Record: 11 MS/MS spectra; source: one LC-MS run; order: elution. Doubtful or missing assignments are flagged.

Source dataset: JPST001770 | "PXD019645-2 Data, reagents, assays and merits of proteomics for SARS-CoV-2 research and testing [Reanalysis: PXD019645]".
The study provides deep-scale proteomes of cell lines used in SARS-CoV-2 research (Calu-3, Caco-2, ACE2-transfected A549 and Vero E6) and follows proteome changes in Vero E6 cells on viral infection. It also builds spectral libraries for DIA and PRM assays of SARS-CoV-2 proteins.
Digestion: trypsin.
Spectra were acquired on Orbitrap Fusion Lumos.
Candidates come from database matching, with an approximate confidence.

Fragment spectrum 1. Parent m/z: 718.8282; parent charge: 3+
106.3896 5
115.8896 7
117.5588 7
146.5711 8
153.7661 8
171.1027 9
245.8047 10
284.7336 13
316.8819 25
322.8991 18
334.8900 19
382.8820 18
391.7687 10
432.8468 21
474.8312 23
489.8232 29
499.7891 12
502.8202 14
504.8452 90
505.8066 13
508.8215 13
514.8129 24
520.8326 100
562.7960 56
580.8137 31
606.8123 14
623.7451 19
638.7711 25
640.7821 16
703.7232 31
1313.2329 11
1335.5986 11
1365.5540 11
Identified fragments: no assignments
Best hit: no reliable match

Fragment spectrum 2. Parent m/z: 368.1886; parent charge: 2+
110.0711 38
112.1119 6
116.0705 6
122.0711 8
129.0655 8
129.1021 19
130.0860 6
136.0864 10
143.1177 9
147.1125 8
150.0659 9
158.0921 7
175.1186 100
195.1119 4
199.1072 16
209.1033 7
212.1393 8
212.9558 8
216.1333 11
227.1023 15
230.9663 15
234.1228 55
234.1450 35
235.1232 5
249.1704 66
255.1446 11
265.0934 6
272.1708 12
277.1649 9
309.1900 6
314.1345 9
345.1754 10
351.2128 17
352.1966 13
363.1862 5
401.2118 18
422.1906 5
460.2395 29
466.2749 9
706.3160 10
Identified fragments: no assignments
Best hit: unidentified

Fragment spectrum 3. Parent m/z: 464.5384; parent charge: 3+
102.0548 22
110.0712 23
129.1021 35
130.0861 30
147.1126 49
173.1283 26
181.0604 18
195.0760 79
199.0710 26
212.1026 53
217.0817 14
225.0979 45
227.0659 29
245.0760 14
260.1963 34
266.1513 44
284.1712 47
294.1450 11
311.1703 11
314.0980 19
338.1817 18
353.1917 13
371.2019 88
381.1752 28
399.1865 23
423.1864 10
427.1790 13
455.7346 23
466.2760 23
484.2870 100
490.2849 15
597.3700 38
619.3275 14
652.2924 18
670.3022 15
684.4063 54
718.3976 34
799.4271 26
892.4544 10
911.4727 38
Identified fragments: no assignments
Best hit: unknown

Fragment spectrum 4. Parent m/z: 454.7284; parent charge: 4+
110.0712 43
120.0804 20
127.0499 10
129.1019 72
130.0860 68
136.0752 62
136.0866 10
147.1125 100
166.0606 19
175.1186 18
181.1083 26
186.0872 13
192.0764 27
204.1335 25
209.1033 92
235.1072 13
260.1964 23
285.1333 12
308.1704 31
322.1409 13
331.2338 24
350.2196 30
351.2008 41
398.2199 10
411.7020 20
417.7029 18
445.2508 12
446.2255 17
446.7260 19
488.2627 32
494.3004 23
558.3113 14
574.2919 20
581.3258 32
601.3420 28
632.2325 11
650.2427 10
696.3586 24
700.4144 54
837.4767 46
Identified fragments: no assignments
Best hit: no confident match
A peptide near this m/z would explain some peaks: AHVLHFGK, charge 2, m/z 454.76; its peaks: y1 (147.1125), y2 (204.1335), b2 (209.1033), b3 (308.1704), y3 (351.2008), y4 (488.2627), b5 (558.3113), y5 (601.3420), y6 (700.4144), y7 (837.4767)

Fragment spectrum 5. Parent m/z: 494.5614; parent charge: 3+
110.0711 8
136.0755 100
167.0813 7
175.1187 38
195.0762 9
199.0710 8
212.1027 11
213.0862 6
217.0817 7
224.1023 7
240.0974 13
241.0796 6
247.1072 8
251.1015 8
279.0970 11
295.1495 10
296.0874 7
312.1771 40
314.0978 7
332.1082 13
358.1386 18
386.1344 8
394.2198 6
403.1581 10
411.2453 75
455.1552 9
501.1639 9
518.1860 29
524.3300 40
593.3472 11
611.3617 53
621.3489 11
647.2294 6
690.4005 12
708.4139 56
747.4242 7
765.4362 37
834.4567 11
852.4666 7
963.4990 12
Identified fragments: no assignments
Best hit: not identified

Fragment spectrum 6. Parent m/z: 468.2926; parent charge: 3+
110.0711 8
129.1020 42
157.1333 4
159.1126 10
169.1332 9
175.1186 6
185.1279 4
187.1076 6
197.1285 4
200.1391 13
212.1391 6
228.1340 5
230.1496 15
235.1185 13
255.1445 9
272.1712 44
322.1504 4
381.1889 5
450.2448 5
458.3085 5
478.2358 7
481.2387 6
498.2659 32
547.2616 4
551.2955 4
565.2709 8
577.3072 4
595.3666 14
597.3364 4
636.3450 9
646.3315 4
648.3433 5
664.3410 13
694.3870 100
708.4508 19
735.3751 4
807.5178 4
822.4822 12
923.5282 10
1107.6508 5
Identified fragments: no assignments
Best hit: unassigned

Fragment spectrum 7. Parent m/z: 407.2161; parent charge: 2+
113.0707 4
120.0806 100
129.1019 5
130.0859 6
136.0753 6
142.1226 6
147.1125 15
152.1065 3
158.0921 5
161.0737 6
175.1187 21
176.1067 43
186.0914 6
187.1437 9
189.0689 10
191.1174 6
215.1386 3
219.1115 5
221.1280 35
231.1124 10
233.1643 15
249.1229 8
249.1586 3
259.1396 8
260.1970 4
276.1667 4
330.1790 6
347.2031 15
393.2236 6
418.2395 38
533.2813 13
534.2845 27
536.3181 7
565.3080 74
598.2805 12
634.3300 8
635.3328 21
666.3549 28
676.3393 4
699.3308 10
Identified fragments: imm F (120.0806), y1-NH3 (158.0921), y1 (175.1187), internal-FA-CO (191.1174), internal-FA (219.1115), a2 (221.1280), b2-H2O (231.1124), b2 (249.1229), y2-NH3 (259.1396), y2 (276.1667), y3-NH3 (330.1790), y3 (347.2031), y4 (418.2395), y5 (565.3080), y6 (666.3549)
Best hit: FTFAATR
Assignment confidence: 0.90
Other candidates: -
Calculated mass: 812.4181 Da
Precursor mass error: -0.5 ppm
Share of listed intensity explained: 59%

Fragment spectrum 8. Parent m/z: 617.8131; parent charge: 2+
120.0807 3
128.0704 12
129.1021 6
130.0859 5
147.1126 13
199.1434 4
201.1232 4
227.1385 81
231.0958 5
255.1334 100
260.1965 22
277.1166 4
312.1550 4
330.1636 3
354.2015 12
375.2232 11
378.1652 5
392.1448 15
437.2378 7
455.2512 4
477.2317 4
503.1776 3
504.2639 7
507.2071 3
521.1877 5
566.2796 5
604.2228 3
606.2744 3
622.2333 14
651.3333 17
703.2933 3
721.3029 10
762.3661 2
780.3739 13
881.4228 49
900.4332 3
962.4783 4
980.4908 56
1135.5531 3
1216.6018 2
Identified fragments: no assignments
Best hit: unassigned

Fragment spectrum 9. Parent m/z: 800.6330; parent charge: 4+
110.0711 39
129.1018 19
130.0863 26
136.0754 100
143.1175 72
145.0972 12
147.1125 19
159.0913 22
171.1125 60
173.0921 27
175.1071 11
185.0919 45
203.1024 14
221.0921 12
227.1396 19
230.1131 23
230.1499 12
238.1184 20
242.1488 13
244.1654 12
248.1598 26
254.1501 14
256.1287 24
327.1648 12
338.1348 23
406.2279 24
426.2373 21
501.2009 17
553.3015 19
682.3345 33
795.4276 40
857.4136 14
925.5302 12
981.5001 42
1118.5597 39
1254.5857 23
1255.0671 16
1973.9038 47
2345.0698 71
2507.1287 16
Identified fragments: no assignments
Best hit: none found

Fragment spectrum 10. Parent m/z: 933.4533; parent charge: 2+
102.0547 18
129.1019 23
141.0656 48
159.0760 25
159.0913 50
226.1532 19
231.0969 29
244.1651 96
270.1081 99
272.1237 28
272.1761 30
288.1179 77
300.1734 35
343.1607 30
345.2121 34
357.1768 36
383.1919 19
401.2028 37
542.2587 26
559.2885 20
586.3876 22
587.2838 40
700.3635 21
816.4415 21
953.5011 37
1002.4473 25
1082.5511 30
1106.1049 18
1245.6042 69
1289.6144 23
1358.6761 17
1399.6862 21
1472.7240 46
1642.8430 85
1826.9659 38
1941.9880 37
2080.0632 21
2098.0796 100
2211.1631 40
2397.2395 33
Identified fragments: no assignments
Best hit: none found

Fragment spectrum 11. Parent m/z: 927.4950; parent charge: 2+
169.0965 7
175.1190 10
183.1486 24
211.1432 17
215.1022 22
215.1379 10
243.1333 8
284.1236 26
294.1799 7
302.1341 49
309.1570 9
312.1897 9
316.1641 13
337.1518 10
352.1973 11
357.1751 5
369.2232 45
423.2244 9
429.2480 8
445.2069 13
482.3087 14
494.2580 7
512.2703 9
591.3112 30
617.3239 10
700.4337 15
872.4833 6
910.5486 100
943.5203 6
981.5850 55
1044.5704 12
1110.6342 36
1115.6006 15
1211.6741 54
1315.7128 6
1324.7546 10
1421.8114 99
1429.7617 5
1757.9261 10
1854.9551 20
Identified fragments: internal-AP (169.0965), y1 (175.1190), internal-PL-CO (183.1486), internal-PL (211.1432), b2 (215.1022), internal-LT (215.1379), b3-H2O (284.1236), internal-PLT-H2O (294.1799), b3 (302.1341), internal-PLT (312.1897), internal-PAF (316.1641), y3-NH3 (352.1973), y3 (369.2232), internal-PAFI (429.2480), y4 (482.3087), internal-PLTEA (512.2703), y8 (910.5486), y9 (981.5850), y10 (1110.6342), y11 (1211.6741), y12 (1324.7546), y13 (1421.8114)
Best hit: VDSMPLTEAPAFILPPR
Assignment confidence: 0.99
Other candidates: -
Calculated mass: 1852.9757 Da
Precursor mass error: -0.1 ppm
Share of listed intensity explained: 76%